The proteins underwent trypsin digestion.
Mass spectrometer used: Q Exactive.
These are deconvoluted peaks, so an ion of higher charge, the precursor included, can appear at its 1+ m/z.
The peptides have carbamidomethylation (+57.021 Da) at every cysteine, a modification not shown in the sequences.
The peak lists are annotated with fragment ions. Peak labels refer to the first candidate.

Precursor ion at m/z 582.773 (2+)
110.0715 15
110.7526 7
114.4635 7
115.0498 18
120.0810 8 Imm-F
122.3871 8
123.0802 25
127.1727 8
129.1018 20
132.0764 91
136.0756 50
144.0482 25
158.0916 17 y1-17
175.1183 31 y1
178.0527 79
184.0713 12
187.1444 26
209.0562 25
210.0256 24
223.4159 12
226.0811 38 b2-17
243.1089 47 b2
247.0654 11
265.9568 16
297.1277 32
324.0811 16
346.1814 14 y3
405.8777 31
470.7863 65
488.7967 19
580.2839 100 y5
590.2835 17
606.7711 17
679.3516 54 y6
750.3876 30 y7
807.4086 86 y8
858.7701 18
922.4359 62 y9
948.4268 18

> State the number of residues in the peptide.
11 residues long.

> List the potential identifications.
NQDGAVSFGNR
Match confidence: confident
Close rivals: n/a